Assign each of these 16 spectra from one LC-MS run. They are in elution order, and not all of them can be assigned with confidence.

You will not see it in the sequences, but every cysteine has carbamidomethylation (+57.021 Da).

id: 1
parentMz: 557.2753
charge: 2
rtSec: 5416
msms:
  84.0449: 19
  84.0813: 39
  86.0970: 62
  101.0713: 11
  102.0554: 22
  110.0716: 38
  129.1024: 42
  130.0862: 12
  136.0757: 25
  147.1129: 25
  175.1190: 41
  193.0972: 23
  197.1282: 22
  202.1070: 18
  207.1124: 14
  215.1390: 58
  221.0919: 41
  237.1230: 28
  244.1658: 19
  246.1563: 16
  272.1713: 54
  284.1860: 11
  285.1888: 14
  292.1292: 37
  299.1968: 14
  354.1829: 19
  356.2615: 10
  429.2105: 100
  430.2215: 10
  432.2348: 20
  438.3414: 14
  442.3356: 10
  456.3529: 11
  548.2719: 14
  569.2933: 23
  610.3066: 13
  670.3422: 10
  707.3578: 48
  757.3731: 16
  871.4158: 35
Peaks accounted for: 84.0449 is immonium E-H2O | 86.0970 is immonium L/I | 102.0554 is a1 | 110.0716 is immonium H | 175.1190 is y1 | 215.1390 is a2 | 246.1563 is y2 | 432.2348 is y3 | 548.2719 is prec-H2O++ | 569.2933 is y4 | 670.3422 is y5 | 757.3731 is y6 | 871.4158 is y7
Top candidate: EINSTHWAR, probability 99%

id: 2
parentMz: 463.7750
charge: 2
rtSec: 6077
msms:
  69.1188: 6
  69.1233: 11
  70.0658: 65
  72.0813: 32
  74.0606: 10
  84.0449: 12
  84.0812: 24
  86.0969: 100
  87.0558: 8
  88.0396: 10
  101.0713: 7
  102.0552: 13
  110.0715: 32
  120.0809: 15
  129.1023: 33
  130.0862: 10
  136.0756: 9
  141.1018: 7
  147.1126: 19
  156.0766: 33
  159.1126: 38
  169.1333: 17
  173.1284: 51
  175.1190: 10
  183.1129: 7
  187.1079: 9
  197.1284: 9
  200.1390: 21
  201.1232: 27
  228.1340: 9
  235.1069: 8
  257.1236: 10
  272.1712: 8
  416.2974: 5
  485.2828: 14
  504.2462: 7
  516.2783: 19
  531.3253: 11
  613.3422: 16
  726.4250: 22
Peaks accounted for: 70.0658 is immonium P | 72.0813 is immonium V | 74.0606 is a1 | 84.0449 is immonium Q-NH3 | 86.0969 is immonium L/I | 87.0558 is immonium N | 101.0713 is immonium Q | 169.1333 is int(VP-CO) | 173.1284 is a2 | 175.1190 is y1 | 183.1129 is b2-H2O | 197.1284 is int(VP) | 201.1232 is b2 | 272.1712 is y2 | 485.2828 is y4 | 613.3422 is y5 | 726.4250 is y6
Top candidate: TVIQNVPR, probability 99%

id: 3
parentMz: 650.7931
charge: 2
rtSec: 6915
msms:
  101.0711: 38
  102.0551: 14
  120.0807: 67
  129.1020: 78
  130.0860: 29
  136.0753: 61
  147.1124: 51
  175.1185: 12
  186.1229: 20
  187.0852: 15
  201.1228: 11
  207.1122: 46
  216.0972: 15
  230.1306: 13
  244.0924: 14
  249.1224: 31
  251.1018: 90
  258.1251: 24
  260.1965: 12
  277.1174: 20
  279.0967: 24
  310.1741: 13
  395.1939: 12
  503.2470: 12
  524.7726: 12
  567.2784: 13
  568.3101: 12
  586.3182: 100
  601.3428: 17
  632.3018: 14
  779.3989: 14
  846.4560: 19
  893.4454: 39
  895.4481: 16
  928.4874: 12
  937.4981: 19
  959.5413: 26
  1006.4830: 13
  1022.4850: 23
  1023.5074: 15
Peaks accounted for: 102.0551 is immonium E | 120.0807 is immonium F | 129.1020 is y1-H2O | 130.0860 is y1-NH3 | 136.0753 is immonium Y | 147.1124 is y1 | 251.1018 is a2 | 279.0967 is b2 | 779.3989 is y6 | 893.4454 is y7 | 1022.4850 is y8
Top candidate: DYENEAERFK, probability 90%

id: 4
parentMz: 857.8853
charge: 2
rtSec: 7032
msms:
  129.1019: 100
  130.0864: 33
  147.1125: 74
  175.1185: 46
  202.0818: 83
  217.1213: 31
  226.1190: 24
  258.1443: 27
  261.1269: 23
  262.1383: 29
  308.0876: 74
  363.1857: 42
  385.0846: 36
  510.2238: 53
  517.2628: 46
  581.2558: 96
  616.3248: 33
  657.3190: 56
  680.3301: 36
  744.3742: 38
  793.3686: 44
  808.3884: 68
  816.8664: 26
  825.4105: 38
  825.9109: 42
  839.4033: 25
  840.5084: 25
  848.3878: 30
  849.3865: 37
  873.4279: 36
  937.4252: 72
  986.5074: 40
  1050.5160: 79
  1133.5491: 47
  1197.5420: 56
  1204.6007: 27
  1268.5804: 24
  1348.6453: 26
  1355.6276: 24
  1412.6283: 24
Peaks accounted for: 129.1019 is y1-H2O | 130.0864 is y1-NH3 | 147.1125 is y1 | 202.0818 is b2 | 261.1269 is int(M(ox)L) | 262.1383 is y2 | 363.1857 is y3 | 510.2238 is y4 | 517.2628 is y5-CH4SO | 581.2558 is y5 | 616.3248 is y6-CH4SO | 680.3301 is y6 | 808.3884 is y7 | 873.4279 is y8-CH4SO | 937.4252 is y8 | 986.5074 is y9-CH4SO | 1050.5160 is y9 | 1133.5491 is y10-CH4SO | 1197.5420 is y10 | 1268.5804 is y11 | 1348.6453 is y13-CH4SO | 1355.6276 is y12 | 1412.6283 is y13
Top candidate: SNTGSAM(ox)LEQVAM(ox)TDK, probability 99%

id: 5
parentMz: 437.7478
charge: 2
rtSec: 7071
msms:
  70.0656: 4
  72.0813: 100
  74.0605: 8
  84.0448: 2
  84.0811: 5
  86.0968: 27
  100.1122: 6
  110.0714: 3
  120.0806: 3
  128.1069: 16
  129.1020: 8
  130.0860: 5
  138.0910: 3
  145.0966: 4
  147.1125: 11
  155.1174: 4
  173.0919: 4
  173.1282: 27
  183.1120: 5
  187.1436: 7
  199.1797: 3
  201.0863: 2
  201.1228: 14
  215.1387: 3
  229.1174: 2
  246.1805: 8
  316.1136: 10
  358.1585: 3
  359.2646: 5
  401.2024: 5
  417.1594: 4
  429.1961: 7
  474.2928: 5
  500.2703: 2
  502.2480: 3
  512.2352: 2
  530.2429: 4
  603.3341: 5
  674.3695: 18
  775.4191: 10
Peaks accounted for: 72.0813 is immonium V | 74.0605 is immonium T | 84.0448 is immonium E-H2O | 84.0811 is immonium K-NH3 | 86.0968 is immonium L/I | 129.1020 is y1-H2O | 130.0860 is y1-NH3 | 145.0966 is int(TA-CO) | 147.1125 is y1 | 173.0919 is int(TA) | 173.1282 is a2 | 183.1120 is b2-H2O | 201.0863 is int(AE) | 201.1228 is b2 | 229.1174 is int(DL) | 246.1805 is y2 | 316.1136 is int(AED) | 358.1585 is int(EDL) | 359.2646 is y3 | 401.2024 is b4 | 417.1594 is int(TAED) | 429.1961 is int(AEDL) | 474.2928 is y4 | 603.3341 is y5 | 674.3695 is y6 | 775.4191 is y7
Top candidate: VTAEDLVK, probability 99%

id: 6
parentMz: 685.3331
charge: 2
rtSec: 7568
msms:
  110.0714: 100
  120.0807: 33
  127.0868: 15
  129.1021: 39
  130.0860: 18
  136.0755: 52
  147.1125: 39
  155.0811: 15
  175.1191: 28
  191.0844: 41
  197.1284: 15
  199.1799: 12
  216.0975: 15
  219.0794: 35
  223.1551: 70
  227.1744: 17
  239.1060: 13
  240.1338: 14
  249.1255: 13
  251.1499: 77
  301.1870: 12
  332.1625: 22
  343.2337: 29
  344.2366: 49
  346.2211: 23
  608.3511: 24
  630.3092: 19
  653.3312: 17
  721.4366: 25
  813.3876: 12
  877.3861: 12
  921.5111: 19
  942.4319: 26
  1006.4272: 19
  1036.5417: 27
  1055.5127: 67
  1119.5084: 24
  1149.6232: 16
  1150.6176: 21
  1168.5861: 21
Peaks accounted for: 110.0714 is immonium H | 120.0807 is immonium F | 136.0755 is immonium Y | 175.1191 is y1 | 223.1551 is a2 | 251.1499 is b2 | 346.2211 is b3-H2O | 653.3312 is prec-CH4SO++ | 813.3876 is y7-CH4SO | 877.3861 is y7 | 942.4319 is y8-CH4SO | 1006.4272 is y8 | 1055.5127 is y9-CH4SO | 1119.5084 is y9
Top candidate: HLIEGTSYM(ox)FR, probability 90%

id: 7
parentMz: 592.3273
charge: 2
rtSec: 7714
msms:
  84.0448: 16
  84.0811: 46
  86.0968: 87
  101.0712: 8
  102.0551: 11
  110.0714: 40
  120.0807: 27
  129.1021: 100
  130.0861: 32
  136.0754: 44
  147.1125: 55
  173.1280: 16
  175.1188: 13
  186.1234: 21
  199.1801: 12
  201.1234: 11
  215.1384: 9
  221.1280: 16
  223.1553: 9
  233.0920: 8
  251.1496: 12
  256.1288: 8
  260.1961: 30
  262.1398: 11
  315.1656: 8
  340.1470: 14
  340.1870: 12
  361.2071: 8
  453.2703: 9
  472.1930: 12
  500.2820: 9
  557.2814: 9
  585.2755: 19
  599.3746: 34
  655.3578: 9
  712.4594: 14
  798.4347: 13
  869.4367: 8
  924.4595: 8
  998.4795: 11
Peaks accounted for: 84.0448 is immonium E-H2O | 84.0811 is immonium K-NH3 | 86.0968 is immonium L/I | 102.0551 is immonium E | 110.0714 is immonium H | 129.1021 is y1-H2O | 130.0861 is y1-NH3 | 136.0754 is immonium Y | 147.1125 is y1 | 223.1553 is int(HL-CO) | 251.1496 is int(HL) | 260.1961 is y2 | 340.1870 is int(PIE) | 453.2703 is int(LPIE) | 472.1930 is b4 | 557.2814 is a5 | 585.2755 is b5 | 599.3746 is y5 | 712.4594 is y6 | 924.4595 is b8
Top candidate: YNGHLPIEIK, probability 90%

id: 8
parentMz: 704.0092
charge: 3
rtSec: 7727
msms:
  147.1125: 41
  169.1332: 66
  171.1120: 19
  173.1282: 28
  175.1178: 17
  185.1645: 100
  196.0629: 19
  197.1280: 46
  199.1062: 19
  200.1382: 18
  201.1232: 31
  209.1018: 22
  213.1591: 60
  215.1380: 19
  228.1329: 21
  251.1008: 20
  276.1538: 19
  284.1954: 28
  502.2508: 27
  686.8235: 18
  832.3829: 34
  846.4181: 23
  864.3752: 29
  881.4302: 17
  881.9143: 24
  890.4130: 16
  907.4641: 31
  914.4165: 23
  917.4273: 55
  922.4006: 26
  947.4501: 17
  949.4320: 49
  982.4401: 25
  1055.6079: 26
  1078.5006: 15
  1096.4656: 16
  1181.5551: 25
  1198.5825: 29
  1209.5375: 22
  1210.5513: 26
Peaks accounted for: 147.1125 is y1 | 185.1645 is a2 | 213.1591 is b2 | 276.1538 is y2 | 284.1954 is b3 | 832.3829 is y13-CH4SO++ | 864.3752 is y13++ | 917.4273 is y15-CH4SO++ | 949.4320 is y15++ | 982.4401 is b16++
Top candidate: VLAVNQENERLM(ox)EEYEK, probability 90%

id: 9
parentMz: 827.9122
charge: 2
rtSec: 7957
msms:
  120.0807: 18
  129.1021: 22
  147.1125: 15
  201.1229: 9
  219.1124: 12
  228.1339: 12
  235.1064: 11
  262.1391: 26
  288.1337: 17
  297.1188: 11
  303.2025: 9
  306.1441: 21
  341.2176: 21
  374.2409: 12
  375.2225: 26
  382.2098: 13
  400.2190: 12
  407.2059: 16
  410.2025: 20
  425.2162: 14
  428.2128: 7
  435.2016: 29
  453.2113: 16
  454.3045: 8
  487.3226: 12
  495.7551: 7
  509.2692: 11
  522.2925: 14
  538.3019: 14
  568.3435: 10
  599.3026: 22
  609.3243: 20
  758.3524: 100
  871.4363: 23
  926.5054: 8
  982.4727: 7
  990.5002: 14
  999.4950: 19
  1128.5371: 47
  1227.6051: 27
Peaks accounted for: 297.1188 is b4-H2O | 341.2176 is int(AGLV) | 382.2098 is int(LPNG) | 400.2190 is a5 | 410.2025 is b5-H2O | 428.2128 is b5 | 509.2692 is b6-H2O | 758.3524 is y9 | 871.4363 is y10 | 982.4727 is y11-NH3 | 999.4950 is y11 | 1128.5371 is y12 | 1227.6051 is y13
Top candidate: EGAGLVEQLPNGSGGGGR, probability 90%

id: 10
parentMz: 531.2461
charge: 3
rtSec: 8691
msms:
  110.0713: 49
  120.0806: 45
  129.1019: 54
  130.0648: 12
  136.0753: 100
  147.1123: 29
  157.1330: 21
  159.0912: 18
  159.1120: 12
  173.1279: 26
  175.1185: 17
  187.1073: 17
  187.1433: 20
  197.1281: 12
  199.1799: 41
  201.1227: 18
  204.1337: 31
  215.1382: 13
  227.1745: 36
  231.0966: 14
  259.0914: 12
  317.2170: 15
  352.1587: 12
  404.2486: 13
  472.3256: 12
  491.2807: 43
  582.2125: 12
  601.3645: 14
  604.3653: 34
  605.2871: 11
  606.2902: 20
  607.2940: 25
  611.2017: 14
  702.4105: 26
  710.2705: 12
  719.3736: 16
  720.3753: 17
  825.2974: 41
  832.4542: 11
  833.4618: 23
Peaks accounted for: 110.0713 is immonium H | 129.1019 is y1-H2O | 136.0753 is immonium Y | 147.1123 is y1 | 159.1120 is y3++ | 173.1279 is int(LS-CO) | 187.1073 is a2 | 201.1227 is int(LS) | 204.1337 is y2 | 317.2170 is y3 | 352.1587 is b3 | 404.2486 is y4 | 491.2807 is y5 | 582.2125 is b5 | 604.3653 is y6 | 710.2705 is b6 | 825.2974 is b7
Top candidate: DVHDDQDYLSSLGK, probability 99%

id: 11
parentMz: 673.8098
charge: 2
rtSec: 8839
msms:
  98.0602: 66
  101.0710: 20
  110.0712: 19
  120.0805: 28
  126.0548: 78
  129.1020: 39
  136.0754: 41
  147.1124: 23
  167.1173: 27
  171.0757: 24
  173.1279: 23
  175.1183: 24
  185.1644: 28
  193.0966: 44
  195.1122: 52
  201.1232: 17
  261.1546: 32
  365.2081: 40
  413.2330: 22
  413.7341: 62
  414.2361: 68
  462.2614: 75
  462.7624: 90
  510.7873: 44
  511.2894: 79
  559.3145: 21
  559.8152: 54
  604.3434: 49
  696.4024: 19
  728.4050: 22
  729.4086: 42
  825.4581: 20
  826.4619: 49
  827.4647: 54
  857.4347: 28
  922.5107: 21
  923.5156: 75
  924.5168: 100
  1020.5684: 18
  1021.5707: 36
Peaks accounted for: 120.0805 is immonium F | 129.1020 is y1-H2O | 136.0754 is immonium Y | 147.1124 is y1 | 193.0966 is a2 | 261.1546 is y2 | 604.3434 is y5
Top candidate: GYM(ox)DLM(ox)PFVNK, probability 90%

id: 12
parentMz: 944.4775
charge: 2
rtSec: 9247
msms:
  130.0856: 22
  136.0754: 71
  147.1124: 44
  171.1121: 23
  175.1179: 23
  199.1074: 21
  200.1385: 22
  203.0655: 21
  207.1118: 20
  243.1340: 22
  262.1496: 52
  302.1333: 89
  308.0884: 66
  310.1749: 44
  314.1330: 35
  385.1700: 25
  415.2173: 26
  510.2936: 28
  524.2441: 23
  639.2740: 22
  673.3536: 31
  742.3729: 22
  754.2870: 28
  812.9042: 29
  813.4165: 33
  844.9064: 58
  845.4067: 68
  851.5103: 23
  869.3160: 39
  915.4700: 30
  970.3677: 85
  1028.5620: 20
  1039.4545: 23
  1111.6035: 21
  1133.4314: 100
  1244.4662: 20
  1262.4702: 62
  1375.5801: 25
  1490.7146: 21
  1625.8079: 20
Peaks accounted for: 130.0856 is y1-NH3 | 136.0754 is immonium Y | 147.1124 is y1 | 200.1385 is b2 | 310.1749 is y2 | 314.1330 is int(PTD) | 385.1700 is int(PTDA) | 510.2936 is y4 | 673.3536 is y5 | 812.9042 is y14-CH4SO++ | 844.9064 is y14++ | 845.4067 is y14++ isotope | 1028.5620 is y8 | 1111.6035 is y9-CH4SO | 1490.7146 is y12
Top candidate: AKPTDAEM(ox)LEIYSLYK, probability 99%

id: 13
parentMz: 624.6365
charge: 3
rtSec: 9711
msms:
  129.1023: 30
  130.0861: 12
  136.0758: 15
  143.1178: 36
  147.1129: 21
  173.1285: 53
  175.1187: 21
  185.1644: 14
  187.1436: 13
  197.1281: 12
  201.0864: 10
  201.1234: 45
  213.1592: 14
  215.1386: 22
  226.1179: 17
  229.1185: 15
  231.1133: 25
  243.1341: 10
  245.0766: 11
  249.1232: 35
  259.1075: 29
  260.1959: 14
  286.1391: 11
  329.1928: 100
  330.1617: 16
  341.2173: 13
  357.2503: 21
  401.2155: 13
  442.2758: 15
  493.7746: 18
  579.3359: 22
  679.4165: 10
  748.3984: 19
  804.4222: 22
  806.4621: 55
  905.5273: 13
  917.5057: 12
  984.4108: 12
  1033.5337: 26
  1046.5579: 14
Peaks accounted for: 175.1187 is y1 | 249.1232 is a2 | 259.1075 is b2-H2O | 286.1391 is int(GID) | 329.1928 is y3 | 442.2758 is y4 | 579.3359 is y5 | 806.4621 is y8 | 905.5273 is y9
Top candidate: EFGIDEM(ox)EVGGIHIPGR, probability 90%

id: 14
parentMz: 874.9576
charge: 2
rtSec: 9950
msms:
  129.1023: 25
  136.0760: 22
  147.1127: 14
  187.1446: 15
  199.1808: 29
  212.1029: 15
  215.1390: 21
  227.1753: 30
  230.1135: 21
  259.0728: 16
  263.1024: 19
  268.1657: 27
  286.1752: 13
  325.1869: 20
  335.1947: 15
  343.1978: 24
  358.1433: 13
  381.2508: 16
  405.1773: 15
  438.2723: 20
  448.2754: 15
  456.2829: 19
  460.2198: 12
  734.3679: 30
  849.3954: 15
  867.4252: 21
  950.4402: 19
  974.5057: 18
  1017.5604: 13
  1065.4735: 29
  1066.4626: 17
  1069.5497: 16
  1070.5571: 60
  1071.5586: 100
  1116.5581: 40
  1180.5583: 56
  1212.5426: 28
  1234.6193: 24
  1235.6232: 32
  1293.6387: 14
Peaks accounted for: 129.1023 is y1-H2O | 136.0760 is immonium Y | 147.1127 is y1 | 212.1029 is b2-H2O | 230.1135 is b2 | 325.1869 is b3-H2O | 343.1978 is b3 | 438.2723 is b4-H2O | 456.2829 is b4 | 867.4252 is y7 | 1116.5581 is y10-CH4SO | 1180.5583 is y10 | 1293.6387 is y11
Top candidate: QTLIIPSEPAEM(ox)YLK, probability 90%
Likely also present: AAFDMFDTDGGGDISTK/2 at m/z 874.38, with 335.1947 is y3 | 405.1773 is b4 | 448.2754 is y4 | 734.3679 is y8 | 849.3954 is y9 | 950.4402 is y10 | 1065.4735 is y11 | 1212.5426 is y12

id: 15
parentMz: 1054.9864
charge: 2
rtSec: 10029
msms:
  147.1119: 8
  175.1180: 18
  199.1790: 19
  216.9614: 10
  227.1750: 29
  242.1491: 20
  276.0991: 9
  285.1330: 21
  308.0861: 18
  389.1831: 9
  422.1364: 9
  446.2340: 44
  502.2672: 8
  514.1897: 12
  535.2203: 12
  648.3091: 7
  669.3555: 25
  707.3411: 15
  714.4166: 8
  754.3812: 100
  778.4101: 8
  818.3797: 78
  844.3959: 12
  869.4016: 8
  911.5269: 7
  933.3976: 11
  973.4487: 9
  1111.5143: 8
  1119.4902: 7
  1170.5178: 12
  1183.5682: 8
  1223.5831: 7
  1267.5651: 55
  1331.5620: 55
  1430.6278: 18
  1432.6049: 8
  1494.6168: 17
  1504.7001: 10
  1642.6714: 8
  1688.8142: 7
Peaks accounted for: 175.1180 is y1 | 199.1790 is a2 | 227.1750 is b2 | 389.1831 is int(LQM(ox)) | 446.2340 is y4 | 502.2672 is int(LLQM(ox)) | 514.1897 is int(PDWD) | 714.4166 is b6-CH4SO | 754.3812 is y7-CH4SO | 778.4101 is b6 | 818.3797 is y7 | 869.4016 is y8-CH4SO | 933.3976 is y8 | 1119.4902 is y9 | 1170.5178 is y10-CH4SO | 1267.5651 is y11-CH4SO | 1331.5620 is y11 | 1430.6278 is y12-CH4SO | 1494.6168 is y12
Top candidate: LLLQM(ox)YPDWDPQM(ox)PSSR, probability 90%

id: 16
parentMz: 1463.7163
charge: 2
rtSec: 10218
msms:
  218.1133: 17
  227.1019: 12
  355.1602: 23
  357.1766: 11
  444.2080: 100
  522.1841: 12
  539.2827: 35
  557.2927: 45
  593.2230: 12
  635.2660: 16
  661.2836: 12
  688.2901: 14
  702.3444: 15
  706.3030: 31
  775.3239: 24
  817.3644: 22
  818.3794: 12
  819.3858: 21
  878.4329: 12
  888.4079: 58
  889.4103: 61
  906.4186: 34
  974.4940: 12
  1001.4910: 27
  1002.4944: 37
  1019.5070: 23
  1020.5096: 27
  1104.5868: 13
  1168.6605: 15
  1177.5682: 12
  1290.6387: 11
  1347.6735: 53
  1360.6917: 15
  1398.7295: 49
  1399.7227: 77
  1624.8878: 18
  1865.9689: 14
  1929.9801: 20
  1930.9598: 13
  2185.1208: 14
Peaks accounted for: 1177.5682 is y11 | 1290.6387 is y12 | 1865.9689 is y19-CH4SO | 1929.9801 is y19 | 2185.1208 is y22
Top candidate: SAPSSNPTPSAPGDASVILSNIM(ox)AQGDAVR, probability 60%; alternatively something unlisted, probability 40%

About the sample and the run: The biological material was derived from Danio rerio. Sample conditions: material: whole brain homogenate. Cleavage enzyme: trypsin. MS/MS acquired on Q Exactive.